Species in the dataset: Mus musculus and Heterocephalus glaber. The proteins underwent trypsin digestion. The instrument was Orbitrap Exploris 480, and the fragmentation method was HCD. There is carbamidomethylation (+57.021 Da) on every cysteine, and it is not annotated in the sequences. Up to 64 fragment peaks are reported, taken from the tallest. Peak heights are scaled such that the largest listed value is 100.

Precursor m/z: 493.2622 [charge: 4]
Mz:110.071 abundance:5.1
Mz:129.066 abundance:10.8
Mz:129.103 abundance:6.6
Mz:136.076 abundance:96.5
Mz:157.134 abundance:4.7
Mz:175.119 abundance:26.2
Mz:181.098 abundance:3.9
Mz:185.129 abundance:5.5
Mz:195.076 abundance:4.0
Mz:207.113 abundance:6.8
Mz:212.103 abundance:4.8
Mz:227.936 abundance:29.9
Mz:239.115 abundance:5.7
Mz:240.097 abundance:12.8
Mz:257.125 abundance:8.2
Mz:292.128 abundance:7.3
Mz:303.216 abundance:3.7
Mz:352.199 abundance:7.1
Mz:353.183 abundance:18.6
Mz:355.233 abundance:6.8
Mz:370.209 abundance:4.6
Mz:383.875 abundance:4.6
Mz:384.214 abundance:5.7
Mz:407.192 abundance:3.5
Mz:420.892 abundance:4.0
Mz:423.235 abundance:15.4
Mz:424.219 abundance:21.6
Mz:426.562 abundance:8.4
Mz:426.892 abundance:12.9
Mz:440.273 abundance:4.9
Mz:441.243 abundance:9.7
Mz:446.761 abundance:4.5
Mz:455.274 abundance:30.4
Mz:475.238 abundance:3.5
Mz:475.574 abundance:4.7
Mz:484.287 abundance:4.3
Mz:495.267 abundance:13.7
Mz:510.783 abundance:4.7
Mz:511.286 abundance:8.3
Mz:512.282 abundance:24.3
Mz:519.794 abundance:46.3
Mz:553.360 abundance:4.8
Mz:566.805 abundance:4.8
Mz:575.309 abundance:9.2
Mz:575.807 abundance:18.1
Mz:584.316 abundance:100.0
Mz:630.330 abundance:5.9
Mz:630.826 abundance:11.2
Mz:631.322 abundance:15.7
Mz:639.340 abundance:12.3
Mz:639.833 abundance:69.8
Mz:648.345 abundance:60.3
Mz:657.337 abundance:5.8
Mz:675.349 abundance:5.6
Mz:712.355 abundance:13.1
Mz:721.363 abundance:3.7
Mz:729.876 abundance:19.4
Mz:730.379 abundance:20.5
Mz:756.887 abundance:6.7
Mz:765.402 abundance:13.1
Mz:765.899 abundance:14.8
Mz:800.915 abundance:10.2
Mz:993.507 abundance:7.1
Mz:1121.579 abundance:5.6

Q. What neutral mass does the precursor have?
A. 1969.020 Da, where the mass equals 4 times (m/z − 1.00728).

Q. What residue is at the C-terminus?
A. The residue is arginine (R).

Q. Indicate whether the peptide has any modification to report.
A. Modifications to report: none.

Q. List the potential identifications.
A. QQLAAYQEEAERLHKR
ID confidence: 99%

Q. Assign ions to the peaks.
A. 584.32 -> y9²⁺, 136.08 -> imm Y, 639.83 -> y10-NH3²⁺, 648.35 -> y10²⁺, 519.79 -> y8²⁺, 455.27 -> y7²⁺, 175.12 -> y1, 512.28 -> b5, 424.22 -> b4-NH3, 730.38 -> y11²⁺ iso1, 729.88 -> y11²⁺, 353.18 -> b3-NH3, 575.81 -> y9-NH3²⁺, 423.24 -> b4-H2O, 765.90 -> y12²⁺ iso1, 765.40 -> y12²⁺, 240.10 -> b2-NH3, 639.34 -> y10-H2O²⁺, 800.92 -> y13²⁺, 441.24 -> b4, 575.31 -> y9-H2O²⁺, 511.29 -> y8-NH3²⁺, 257.13 -> b2, 292.13 -> internal YQ, 352.20 -> b3-H2O, 355.23 -> y5²⁺, 657.34 -> b6-H2O, 239.12 -> b2-H2O, 675.35 -> b6, 185.13 -> internal LA, 110.07 -> imm H, 440.27 -> y3, 553.36 -> y4, 510.78 -> y8-H2O²⁺, 157.13 -> internal LA-CO, 370.21 -> b3, 446.76 -> y7-NH3²⁺, 484.29 -> a5, 721.36 -> y11-NH3²⁺, 303.22 -> y2